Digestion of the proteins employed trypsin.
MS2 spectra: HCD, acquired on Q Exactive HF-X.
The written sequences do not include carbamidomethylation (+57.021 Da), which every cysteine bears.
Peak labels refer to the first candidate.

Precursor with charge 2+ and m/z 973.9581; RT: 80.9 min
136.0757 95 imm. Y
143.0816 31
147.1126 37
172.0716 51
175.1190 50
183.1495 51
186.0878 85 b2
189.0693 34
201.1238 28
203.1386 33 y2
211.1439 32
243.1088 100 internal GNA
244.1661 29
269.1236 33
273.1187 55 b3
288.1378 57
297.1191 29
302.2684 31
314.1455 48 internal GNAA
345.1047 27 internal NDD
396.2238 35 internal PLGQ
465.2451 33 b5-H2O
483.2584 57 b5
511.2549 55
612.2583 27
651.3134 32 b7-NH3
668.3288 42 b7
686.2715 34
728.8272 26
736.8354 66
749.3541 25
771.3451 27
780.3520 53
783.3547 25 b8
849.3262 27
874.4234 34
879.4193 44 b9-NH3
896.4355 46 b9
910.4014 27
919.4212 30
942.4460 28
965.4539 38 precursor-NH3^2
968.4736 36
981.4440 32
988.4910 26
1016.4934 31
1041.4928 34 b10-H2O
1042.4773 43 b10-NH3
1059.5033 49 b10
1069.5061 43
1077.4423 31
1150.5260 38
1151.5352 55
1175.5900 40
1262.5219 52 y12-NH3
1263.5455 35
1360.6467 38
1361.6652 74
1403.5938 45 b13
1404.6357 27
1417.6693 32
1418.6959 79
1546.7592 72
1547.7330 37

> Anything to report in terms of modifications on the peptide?
No, none to report.

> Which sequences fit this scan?
ANSPLGQDLYNDDVGNAAL (prob. 99%)

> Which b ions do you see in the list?
b2, b3, b5, b7, b8, b9, b10 and b13.

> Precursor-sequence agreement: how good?
theoretical_mz=973.9582; error=-0.1 ppm.

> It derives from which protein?
Enoyl-(Acyl carrier protein) reductase (Esi_0036_0144, D8LLF7), residues 308 to 326.

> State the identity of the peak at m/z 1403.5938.
The annotation at m/z 1403.5938 is b13, which stands for the first 13 residues (ANSPLGQDLYNDD), charge 1+.